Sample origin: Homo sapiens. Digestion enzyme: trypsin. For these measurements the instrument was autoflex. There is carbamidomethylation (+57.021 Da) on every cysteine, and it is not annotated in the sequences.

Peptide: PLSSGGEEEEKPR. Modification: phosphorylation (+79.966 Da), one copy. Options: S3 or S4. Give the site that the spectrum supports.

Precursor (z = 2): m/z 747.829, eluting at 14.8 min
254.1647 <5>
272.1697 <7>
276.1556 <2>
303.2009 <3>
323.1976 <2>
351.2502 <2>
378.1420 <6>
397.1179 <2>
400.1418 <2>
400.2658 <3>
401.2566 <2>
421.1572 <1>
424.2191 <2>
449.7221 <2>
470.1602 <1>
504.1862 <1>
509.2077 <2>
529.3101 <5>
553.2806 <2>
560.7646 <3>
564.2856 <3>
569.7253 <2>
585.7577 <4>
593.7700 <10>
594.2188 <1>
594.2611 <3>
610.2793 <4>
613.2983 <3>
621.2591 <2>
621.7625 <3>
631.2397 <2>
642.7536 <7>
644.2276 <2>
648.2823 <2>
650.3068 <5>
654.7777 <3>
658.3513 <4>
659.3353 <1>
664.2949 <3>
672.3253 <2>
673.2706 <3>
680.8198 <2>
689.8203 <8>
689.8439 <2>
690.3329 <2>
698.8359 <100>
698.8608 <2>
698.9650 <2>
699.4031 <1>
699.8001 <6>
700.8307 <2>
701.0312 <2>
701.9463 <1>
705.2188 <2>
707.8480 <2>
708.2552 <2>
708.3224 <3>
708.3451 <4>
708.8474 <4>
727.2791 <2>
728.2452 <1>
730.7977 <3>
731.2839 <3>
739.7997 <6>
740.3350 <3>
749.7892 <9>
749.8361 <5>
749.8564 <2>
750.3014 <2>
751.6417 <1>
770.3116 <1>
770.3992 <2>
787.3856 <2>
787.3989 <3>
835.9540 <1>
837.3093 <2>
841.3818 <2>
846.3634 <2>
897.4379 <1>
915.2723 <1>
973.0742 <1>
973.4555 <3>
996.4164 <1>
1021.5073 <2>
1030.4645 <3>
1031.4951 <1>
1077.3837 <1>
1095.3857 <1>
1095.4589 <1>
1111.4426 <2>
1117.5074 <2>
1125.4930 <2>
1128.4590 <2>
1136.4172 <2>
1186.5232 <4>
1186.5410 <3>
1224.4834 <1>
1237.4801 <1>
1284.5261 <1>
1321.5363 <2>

Ion evidence (b3 at 378.1420 and y10 at 1117.5074) fits S3, not S4. S3 bears the modification, and the peptide is PLS[Phospho]SGGEEEEKPR.

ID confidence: 99%
Assignments: y2 272.1697; b3 378.1420; y3 400.2658; b5-H3PO4 424.2191; y7-H2O++ 449.7221; b5-H2O 504.1862; y4 529.3101; y11-H3PO4++ 593.7700; b7-H3PO4 610.2793; y11++ 642.7536; y12-H3PO4++ 650.3068; y5 658.3513; precursor-H3PO4++ 698.8359; b7 708.2552; y6 787.3989; b8 837.3093; y8 973.4555; y9 1030.4645; b10-H2O 1077.3837; b10 1095.3857; y10 1117.5074; b11-H3PO4 1125.4930; y11-H3PO4 1186.5410; y11 1284.5261